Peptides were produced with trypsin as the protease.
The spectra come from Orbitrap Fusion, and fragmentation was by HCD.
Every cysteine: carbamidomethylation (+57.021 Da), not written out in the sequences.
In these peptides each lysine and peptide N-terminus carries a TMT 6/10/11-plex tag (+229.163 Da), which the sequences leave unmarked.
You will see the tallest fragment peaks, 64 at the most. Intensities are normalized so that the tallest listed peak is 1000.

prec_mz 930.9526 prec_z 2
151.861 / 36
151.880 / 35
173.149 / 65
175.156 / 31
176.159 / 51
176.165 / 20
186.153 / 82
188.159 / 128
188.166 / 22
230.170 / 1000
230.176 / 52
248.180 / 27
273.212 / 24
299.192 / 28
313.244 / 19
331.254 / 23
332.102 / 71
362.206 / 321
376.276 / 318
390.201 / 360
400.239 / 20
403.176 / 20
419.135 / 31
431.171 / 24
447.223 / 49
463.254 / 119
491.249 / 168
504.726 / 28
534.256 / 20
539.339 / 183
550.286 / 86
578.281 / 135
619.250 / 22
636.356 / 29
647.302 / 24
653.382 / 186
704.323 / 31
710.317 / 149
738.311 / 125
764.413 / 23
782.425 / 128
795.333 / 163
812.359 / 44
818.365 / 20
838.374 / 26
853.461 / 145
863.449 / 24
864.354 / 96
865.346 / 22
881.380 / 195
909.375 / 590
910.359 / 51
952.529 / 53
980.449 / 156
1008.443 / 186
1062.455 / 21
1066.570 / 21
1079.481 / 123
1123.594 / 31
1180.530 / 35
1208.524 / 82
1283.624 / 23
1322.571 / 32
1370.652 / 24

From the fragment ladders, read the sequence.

The precursor's neutral mass is 1859.891 Da, given m/z 930.9526 and charge 2+.

y-ion ladder, read starting at the C-terminus, from H2O plus a proton (19.018):
y1 376.276: +357.258 = K(+229.16)
y2 539.339: +163.063 = Y
y3 653.382: +114.043 = N
y4 782.425: +129.043 = E
y5 853.461: +71.036 = A
y6 952.529: +99.068 = V
y7 1066.570: +114.041 = N
y8 1123.594: +57.024 = G
y9 1283.624: +160.030 = C(+57.02)
y10 1370.652: +87.028 = S
MH+ minus the last y ion: 490.25 = a gap, perhaps C(+57.02) + T, or M(+15.99) + N, after taking off the terminal +229.16

b ions in order from the N-terminus, measured from a proton (1.007):
b1 390.201: +389.194 = C(+57.02) with the terminal +229.16
b2 491.249: +101.048 = T
b3 578.281: +87.032 = S
b4 738.311: +160.030 = C(+57.02)
b5 795.333: +57.022 = G
b6 909.375: +114.042 = N
b7 1008.443: +99.068 = V
b8 1079.481: +71.038 = A
b9 1208.524: +129.043 = E
b10 1322.571: +114.047 = N
Last b ion to whole peptide (MH+, less water): 520.32 = a gap, perhaps K(+229.16) + Y

The peptide comes out as CTSCGNVAENYK, calculated mass 1859.891 Da.

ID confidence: confident
Peak identities: 230.170 = cleaved tag | 332.102 = internal CGN | 362.206 = a1 | 376.276 = y1 | 390.201 = b1 | 419.135 = internal SCGN | 431.171 = internal CGNV | 463.254 = a2 | 491.249 = b2 | 539.339 = y2 | 550.286 = a3 | 578.281 = b3 | 636.356 = y3-NH3 | 653.382 = y3 | 710.317 = a4 | 738.311 = b4 | 764.413 = y4-H2O | 782.425 = y4 | 795.333 = b5 | 853.461 = y5 | 881.380 = a6 | 909.375 = b6 | 952.529 = y6 | 980.449 = a7 | 1008.443 = b7 | 1062.455 = b8-NH3 | 1066.570 = y7 | 1079.481 = b8 | 1123.594 = y8 | 1180.530 = a9 | 1208.524 = b9 | 1283.624 = y9 | 1322.571 = b10 | 1370.652 = y10